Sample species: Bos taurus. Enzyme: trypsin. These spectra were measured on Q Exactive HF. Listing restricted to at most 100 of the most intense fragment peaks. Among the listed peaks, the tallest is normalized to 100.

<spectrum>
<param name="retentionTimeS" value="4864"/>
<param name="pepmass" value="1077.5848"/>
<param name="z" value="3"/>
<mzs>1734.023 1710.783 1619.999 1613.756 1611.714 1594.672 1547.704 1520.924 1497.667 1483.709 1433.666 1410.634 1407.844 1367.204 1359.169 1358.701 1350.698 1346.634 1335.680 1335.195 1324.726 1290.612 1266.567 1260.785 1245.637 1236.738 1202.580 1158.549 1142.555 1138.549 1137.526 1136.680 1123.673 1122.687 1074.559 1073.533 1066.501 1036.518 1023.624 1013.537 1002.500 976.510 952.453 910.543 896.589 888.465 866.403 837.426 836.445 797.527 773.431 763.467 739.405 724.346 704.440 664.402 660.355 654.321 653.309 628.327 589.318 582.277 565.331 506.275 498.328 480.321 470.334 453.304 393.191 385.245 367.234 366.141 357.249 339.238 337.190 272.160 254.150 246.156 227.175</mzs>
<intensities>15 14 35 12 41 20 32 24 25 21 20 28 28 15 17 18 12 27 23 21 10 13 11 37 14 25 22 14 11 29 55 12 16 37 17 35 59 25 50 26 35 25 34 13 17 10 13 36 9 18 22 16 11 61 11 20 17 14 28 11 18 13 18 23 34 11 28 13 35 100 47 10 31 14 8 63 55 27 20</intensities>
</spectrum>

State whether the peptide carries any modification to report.
Yes, it bears oxidation on M26 and oxidation on M28.

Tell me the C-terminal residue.
Arginine, written R.

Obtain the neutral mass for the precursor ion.
3229.733 Da; that is (m/z − 1.00728) times 3.

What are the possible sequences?
1. LSALLPEPLKVVFLVNSGSEANDLAM[Oxidation]LM[Oxidation]AR, highly likely

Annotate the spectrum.
227.175 int(LL) | 246.156 y2 | 254.150 b3-H2O | 272.160 b3 | 339.238 int(PLK) | 357.249 a4 | 367.234 b4-H2O | 385.245 b4 | 393.191 y3 | 470.334 a5 | 480.321 b5-H2O | 498.328 b5 | 506.275 y4 | 565.331 int(PEPLK) | 653.309 y5 | 664.402 int(PEPLKV) | 704.440 b13^2 | 724.346 y6 | 773.431 y7-CH4SO | 837.426 y7 | 888.465 y8-CH4SO | 952.453 y8 | 1002.500 y9-CH4SO | 1066.501 y9 | 1073.533 y10-CH4SO | 1137.526 y10 | 1202.580 y11-CH4SO | 1245.637 y23-NH3^2 | 1260.785 b12 | 1266.567 y11 | 1335.195 y25-CH4SO^2 | 1346.634 y13-CH4SO | 1358.701 y25-NH3^2 | 1367.204 y25^2 | 1407.844 b13 | 1410.634 y13 | 1433.666 y14-CH4SO | 1497.667 y14 | 1520.924 b14 | 1547.704 y15-CH4SO | 1594.672 y15-NH3 | 1611.714 y15 | 1619.999 b15 | 1710.783 y16 | 1734.023 b16

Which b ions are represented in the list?
b3, b4, b5, b12, b13, b14, b15 and b16.

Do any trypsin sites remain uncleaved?
After K10; 1 in total.

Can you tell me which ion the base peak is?
You are looking at b4 at m/z 385.245, which corresponds to the first 4 residues (LSAL), charge 1+.

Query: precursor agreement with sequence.
The calculated m/z is 1077.5770, so the error is +7.3 ppm.